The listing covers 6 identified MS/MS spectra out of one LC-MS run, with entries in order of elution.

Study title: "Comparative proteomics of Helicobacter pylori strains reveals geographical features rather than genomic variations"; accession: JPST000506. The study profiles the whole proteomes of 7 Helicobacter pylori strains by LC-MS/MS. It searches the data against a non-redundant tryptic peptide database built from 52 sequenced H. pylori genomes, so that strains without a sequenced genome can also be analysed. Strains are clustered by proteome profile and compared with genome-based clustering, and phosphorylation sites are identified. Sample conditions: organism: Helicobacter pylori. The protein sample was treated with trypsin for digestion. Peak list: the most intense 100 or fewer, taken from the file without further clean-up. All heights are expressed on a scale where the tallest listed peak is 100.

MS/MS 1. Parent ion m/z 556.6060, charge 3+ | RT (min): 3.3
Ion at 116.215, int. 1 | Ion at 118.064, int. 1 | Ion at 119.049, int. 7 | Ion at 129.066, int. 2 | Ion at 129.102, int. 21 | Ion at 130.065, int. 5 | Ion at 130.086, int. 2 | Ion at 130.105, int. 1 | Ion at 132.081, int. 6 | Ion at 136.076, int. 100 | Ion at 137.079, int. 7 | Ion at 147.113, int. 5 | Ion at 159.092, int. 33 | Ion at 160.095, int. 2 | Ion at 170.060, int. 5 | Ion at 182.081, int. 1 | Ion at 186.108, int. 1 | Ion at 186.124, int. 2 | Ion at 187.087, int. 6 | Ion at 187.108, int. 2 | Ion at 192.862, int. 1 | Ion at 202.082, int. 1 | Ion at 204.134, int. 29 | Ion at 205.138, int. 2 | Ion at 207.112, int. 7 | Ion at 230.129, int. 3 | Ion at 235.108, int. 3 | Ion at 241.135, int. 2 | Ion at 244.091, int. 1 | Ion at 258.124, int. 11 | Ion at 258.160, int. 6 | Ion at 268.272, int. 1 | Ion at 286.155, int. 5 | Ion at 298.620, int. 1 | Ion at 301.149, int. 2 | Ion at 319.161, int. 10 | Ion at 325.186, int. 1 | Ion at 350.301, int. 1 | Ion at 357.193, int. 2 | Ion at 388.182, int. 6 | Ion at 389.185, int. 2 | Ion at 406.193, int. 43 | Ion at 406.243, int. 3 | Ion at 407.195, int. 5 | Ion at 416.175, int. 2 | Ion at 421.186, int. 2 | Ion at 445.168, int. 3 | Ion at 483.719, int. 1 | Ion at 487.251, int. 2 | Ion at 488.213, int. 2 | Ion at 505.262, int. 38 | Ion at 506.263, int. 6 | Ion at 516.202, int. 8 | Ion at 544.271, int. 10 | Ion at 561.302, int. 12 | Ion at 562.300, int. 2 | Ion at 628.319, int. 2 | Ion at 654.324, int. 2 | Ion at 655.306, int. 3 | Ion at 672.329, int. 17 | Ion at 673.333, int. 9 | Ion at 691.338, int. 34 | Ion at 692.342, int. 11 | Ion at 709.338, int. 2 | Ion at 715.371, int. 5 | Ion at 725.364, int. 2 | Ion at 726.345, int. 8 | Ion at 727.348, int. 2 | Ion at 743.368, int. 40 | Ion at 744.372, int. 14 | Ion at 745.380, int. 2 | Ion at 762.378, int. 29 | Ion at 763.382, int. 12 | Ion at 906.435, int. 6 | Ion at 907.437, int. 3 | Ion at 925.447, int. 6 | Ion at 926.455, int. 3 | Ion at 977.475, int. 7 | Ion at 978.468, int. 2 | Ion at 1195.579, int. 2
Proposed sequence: KVNSDQAYAWVSDGK
Reliability: 0.99
Ion assignments: 147.113 -> y1; 204.134 -> y2; 319.161 -> y3; 406.193 -> y4; 505.262 -> y5; 691.338 -> y6; 762.378 -> y7; 925.447 -> y8; 544.271 -> b5; 672.329 -> b6; 743.368 -> b7; 906.435 -> b8; 977.475 -> b9; 129.102 -> y1-H2O; 130.086 -> y1-NH3; 186.124 -> y2-H2O; 187.108 -> y2-NH3; 301.149 -> y3-H2O; 388.182 -> y4-H2O; 487.251 -> y5-H2O; 325.186 -> b3-NH3; 654.324 -> b6-H2O; 655.306 -> b6-NH3; 725.364 -> b7-H2O; 726.345 -> b7-NH3; 715.371 -> a7; 202.082 -> NS internal; 207.112 -> AY-CO internal; 230.129 -> AW-CO internal; 235.108 -> AY internal; 244.091 -> DQ internal; 258.124 -> AW internal; 258.160 -> WV-CO internal; 286.155 -> WV internal; 357.193 -> AWV internal; 416.175 -> VNSD internal; 421.186 -> YAW internal; 445.168 -> NSDQ internal; 488.213 -> WVSD internal; 136.076 -> imm(Y); 159.092 -> imm(W); 130.105 -> y1-H2O isotope; 137.079 -> imm(Y) isotope; 160.095 -> imm(W) isotope; 205.138 -> y2 isotope; 389.185 -> y4-H2O isotope; 407.195 -> y4 isotope; 506.263 -> y5 isotope; 673.333 -> b6 isotope; 692.342 -> y6 isotope; 727.348 -> b7-NH3 isotope; 744.372 -> b7 isotope; 745.380 -> b7 2nd isotope; 763.382 -> y7 isotope; 907.437 -> b8 isotope; 926.455 -> y8 isotope

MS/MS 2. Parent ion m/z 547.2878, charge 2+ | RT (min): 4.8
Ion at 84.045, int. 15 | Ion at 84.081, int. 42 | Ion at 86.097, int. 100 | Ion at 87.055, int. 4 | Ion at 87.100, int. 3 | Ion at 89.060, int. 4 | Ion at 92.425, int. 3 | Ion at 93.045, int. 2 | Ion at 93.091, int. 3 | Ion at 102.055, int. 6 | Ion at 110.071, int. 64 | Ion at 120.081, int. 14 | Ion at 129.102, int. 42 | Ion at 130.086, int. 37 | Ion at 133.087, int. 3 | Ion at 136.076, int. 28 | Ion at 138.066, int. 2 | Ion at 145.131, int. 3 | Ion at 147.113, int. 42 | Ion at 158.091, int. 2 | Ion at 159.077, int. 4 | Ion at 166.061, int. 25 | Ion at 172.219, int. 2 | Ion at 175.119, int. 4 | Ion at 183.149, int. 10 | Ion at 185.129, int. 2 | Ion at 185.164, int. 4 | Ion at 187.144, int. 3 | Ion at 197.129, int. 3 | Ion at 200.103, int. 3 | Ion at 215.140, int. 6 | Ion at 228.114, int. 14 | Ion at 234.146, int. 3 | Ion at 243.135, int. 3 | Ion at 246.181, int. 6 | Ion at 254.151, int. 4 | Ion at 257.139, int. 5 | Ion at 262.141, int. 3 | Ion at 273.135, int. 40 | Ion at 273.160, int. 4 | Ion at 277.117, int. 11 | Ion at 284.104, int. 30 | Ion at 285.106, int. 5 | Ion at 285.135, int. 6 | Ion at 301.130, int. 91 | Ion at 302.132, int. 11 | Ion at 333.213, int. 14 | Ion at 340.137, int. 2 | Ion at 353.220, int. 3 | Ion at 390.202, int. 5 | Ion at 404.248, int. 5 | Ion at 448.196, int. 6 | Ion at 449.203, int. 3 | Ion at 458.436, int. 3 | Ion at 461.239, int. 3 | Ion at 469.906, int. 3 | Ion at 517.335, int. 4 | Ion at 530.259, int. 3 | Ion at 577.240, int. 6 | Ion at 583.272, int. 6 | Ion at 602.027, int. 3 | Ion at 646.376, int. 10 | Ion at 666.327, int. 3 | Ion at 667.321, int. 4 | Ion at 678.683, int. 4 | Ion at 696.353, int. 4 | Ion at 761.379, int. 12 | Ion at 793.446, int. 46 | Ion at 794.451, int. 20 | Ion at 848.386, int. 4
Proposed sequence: YHFEIASVK
Reliability: 0.99
Ion assignments: 147.113 -> y1; 246.181 -> y2; 333.213 -> y3; 404.248 -> y4; 517.335 -> y5; 646.376 -> y6; 793.446 -> y7; 301.130 -> b2; 448.196 -> b3; 577.240 -> b4; 848.386 -> b7; 129.102 -> y1-H2O; 130.086 -> y1-NH3; 273.135 -> a2; 159.077 -> AS internal; 185.129 -> IA internal; 215.140 -> EI-CO internal; 243.135 -> EI internal; 257.139 -> HF-CO internal; 277.117 -> FE internal; 285.135 -> HF internal; 390.202 -> FEI internal; 461.239 -> FEIA internal; 84.045 -> imm(E-H2O); 84.081 -> imm(K-NH3); 86.097 -> imm(L/I); 102.055 -> imm(E); 110.071 -> imm(H); 120.081 -> imm(F); 136.076 -> imm(Y); 87.100 -> imm(L/I) isotope; 302.132 -> b2 isotope; 449.203 -> b3 isotope; 794.451 -> y7 isotope

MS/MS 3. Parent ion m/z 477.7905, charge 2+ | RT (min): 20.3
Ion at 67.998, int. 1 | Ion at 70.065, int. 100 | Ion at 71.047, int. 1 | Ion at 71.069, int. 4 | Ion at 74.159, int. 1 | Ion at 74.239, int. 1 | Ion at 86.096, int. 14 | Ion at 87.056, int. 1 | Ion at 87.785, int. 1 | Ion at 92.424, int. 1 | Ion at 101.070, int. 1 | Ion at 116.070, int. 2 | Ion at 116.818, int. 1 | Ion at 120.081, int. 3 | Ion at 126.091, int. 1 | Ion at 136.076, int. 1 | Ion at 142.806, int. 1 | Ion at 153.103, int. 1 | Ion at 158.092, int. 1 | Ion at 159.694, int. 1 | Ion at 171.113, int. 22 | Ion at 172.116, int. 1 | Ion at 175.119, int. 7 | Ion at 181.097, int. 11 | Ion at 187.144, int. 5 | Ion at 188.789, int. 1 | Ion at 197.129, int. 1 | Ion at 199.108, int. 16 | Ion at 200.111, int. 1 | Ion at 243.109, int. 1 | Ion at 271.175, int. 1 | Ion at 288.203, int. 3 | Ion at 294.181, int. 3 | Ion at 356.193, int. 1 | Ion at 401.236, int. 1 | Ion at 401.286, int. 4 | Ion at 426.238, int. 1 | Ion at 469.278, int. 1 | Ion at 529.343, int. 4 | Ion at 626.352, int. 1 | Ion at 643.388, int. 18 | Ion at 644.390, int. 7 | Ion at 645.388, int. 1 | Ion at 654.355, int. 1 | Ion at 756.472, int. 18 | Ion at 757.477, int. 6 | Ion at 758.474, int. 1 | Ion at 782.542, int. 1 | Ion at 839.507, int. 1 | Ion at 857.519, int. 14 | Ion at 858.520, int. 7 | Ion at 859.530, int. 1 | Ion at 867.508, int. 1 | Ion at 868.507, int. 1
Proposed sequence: PTINQLIR
Reliability: 0.99
Ion assignments: 175.119 -> y1; 288.203 -> y2; 401.286 -> y3; 529.343 -> y4; 643.388 -> y5; 756.472 -> y6; 857.519 -> y7; 199.108 -> b2; 426.238 -> b4; 158.092 -> y1-NH3; 271.175 -> y2-NH3; 839.507 -> y7-H2O; 181.097 -> b2-H2O; 294.181 -> b3-H2O; 171.113 -> a2; 469.278 -> p-NH3++; 243.109 -> NQ internal; 356.193 -> INQ internal; 70.065 -> imm(P); 86.096 -> imm(L/I); 87.056 -> imm(N); 101.070 -> imm(Q); 71.069 -> imm(P) isotope; 172.116 -> a2 isotope; 200.111 -> b2 isotope; 644.390 -> y5 isotope; 645.388 -> y5 2nd isotope; 757.477 -> y6 isotope; 758.474 -> y6 2nd isotope; 858.520 -> y7 isotope; 859.530 -> y7 2nd isotope

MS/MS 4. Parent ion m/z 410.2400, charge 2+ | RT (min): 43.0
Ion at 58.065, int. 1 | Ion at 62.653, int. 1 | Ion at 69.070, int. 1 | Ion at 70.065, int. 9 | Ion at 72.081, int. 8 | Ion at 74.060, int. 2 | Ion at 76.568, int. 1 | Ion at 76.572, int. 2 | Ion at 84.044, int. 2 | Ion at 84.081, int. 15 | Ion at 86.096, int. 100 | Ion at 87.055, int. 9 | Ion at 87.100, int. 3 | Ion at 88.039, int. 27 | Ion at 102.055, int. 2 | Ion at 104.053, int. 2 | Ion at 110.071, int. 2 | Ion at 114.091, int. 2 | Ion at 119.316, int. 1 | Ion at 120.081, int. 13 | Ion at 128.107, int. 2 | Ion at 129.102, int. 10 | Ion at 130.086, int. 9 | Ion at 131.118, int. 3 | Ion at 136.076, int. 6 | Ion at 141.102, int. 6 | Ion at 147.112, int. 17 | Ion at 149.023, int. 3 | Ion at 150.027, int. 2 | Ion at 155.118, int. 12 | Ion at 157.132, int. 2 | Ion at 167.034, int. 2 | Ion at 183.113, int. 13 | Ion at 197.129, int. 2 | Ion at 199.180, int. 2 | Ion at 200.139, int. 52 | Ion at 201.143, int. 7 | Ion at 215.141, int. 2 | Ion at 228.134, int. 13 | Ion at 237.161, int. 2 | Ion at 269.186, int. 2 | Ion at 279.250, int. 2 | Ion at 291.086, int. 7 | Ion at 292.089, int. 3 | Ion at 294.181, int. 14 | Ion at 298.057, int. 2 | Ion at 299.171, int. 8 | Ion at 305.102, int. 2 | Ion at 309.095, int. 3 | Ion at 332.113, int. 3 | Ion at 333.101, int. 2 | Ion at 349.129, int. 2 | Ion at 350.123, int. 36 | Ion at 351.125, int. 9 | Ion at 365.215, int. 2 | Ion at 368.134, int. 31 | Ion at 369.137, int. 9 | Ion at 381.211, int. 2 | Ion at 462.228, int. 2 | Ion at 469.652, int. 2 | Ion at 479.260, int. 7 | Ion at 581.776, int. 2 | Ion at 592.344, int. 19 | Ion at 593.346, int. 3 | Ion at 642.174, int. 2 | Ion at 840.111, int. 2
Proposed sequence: NILNAFK
Reliability: 0.98
Ion assignments: 147.112 -> y1; 294.181 -> y2; 365.215 -> y3; 479.260 -> y4; 592.344 -> y5; 228.134 -> b2; 129.102 -> y1-H2O; 130.086 -> y1-NH3; 87.055 -> a1; 200.139 -> a2; 299.171 -> LNA internal; 84.081 -> imm(K-NH3); 86.096 -> imm(L/I); 120.081 -> imm(F); 87.100 -> imm(L/I) isotope; 201.143 -> a2 isotope; 593.346 -> y5 isotope

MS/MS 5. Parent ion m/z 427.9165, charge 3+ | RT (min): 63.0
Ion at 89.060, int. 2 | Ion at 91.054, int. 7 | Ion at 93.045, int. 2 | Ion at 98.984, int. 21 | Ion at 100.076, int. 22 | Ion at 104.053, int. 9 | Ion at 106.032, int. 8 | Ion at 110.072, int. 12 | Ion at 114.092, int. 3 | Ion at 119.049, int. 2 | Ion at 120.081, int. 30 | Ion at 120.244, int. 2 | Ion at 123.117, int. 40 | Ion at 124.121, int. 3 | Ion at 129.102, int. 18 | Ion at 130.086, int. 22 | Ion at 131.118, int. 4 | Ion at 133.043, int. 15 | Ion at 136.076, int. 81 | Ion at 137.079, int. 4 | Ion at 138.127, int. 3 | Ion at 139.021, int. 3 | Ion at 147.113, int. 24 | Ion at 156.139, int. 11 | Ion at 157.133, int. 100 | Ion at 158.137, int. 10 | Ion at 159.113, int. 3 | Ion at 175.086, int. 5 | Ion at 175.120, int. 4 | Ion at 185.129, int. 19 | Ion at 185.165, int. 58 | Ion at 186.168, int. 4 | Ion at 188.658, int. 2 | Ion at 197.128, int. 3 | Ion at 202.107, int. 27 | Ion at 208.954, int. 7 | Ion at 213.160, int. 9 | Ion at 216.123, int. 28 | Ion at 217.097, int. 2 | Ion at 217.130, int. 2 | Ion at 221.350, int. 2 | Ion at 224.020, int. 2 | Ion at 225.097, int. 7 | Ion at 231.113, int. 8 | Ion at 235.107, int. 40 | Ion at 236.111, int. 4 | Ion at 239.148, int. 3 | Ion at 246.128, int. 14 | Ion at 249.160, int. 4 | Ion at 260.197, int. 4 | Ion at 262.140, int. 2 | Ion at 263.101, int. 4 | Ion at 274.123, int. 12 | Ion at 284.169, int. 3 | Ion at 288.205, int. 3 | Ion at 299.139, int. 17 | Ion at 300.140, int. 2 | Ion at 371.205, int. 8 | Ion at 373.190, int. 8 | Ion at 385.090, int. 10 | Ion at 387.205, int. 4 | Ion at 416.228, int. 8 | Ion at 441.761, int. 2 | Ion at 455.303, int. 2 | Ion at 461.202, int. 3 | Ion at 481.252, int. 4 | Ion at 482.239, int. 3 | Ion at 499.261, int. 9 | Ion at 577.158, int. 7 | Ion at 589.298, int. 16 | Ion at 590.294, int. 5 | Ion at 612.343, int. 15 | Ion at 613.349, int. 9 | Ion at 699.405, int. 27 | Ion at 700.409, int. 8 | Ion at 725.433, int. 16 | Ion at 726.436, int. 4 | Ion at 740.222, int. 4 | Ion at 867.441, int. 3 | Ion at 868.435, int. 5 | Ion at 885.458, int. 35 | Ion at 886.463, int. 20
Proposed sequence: AIVIC[+57.0215]LLQSHK
Reliability: 0.99
Ion assignments: 147.113 -> y1; 284.169 -> y2; 371.205 -> y3; 499.261 -> y4; 612.343 -> y5; 725.433 -> y6; 885.458 -> y7; 185.129 -> b2; 129.102 -> y1-H2O; 130.086 -> y1-NH3; 481.252 -> y4-H2O; 482.239 -> y4-NH3; 867.441 -> y7-H2O; 868.435 -> y7-NH3; 157.133 -> a2; 373.190 -> VIC[+57.0215] internal; 387.205 -> IC[+57.0215]L internal; 110.072 -> imm(H); 133.043 -> imm(C(cam)); 158.137 -> a2 isotope; 613.349 -> y5 isotope; 726.436 -> y6 isotope; 886.463 -> y7 isotope

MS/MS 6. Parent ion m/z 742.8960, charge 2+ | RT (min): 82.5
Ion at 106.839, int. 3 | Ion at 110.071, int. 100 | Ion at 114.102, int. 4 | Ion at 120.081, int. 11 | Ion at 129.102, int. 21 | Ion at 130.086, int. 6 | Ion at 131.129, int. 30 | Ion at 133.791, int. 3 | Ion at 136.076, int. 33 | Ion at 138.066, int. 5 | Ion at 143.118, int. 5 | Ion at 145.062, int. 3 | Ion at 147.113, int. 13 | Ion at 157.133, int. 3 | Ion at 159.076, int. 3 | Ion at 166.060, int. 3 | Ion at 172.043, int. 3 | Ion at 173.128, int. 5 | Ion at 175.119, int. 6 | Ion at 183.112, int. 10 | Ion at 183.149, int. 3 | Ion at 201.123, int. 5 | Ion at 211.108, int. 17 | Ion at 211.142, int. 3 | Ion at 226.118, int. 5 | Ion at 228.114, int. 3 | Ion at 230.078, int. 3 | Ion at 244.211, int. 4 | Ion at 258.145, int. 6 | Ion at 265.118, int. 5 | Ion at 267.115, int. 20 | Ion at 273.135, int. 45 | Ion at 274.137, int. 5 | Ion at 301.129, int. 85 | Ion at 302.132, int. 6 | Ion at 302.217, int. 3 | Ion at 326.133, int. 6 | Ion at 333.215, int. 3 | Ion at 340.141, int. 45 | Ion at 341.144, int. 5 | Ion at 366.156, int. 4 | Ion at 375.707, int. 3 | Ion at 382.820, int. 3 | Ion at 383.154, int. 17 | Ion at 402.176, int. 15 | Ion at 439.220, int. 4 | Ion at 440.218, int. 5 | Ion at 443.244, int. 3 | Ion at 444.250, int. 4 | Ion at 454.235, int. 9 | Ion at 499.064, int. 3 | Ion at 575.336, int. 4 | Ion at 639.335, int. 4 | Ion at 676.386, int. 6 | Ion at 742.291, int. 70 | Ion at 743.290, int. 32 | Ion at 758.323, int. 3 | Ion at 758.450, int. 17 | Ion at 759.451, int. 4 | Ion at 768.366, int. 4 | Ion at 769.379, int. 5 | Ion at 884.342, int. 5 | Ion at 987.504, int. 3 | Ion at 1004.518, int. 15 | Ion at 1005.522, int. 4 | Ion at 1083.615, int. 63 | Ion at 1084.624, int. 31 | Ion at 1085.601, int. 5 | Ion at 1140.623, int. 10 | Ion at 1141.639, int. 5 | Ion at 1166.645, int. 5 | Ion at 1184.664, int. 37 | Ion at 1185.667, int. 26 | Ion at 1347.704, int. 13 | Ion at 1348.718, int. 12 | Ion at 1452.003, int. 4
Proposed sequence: HYTPLDIASQAIR
Reliability: 0.90
Ion assignments: 175.119 -> y1; 758.450 -> y7; 1083.615 -> y10; 1184.664 -> y11; 301.129 -> b2; 402.176 -> b3; 1166.645 -> y11-H2O; 273.135 -> a2; 159.076 -> AS internal; 183.149 -> PL-CO internal; 211.142 -> PL internal; 265.118 -> YT internal; 110.071 -> imm(H); 136.076 -> imm(Y); 274.137 -> a2 isotope; 302.132 -> b2 isotope; 759.451 -> y7 isotope; 1084.624 -> y10 isotope; 1185.667 -> y11 isotope